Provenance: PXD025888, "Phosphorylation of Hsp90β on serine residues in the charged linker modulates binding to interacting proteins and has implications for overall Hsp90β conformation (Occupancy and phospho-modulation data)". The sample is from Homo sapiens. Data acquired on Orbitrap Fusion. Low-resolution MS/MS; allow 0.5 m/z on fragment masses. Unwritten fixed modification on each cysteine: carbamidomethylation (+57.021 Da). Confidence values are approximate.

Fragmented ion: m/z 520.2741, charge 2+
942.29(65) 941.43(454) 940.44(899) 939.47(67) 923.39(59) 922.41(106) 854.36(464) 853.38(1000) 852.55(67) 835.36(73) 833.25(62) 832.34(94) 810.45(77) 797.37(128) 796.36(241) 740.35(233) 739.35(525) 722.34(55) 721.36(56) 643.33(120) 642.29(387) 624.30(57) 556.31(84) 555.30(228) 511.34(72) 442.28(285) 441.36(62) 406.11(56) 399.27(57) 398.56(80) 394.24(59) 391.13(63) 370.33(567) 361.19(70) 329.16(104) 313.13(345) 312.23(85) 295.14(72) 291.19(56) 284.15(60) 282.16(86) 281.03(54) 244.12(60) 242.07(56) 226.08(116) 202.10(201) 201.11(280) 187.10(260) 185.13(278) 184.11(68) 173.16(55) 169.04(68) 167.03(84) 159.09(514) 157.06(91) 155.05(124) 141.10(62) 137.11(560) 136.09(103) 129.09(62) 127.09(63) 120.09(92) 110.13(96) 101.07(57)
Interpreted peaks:
* 185.13 = y1 +R[Label:13C(6)15N(4)]
* 313.13 = y2 +Q
* 442.28 = y3 +E
* 555.30 = y4 +L
* 642.29 = y5 +S
* 739.35 = y6 +P
* 370.33 = y6++
* 796.36 = y7 +G
* 853.38 = y8 +G
* 940.44 = y9 +S
* 187.10 = b2 +VS
* 244.12 = b3 +G
* 167.03 = y1-H2O
* 295.14 = y2-H2O
* 624.30 = y5-H2O
* 721.36 = y6-H2O
* 835.36 = y8-H2O
* 922.41 = y9-H2O
* 169.04 = b2-H2O
* 226.08 = b3-H2O
* 159.09 = a2
* 511.34 = precursor-H2O++
* 556.31 = y4 isotope
* 643.33 = y5 isotope
* 740.35 = y6 isotope
* 797.37 = y7 isotope
* 854.36 = y8 isotope
* 941.43 = y9 isotope
Candidate: VSGGPSLEQR[Label:13C(6)15N(4)]
Match probability: 0.99
PTMs: a heavy SILAC label on R10
Elemental formula: C36[13C]6H72N10[15N]4O16
Protein: Eukaryotic translation initiation factor 3 subunit L (EIF3L, Q9Y262)
Neutral mass: 1038.534 Da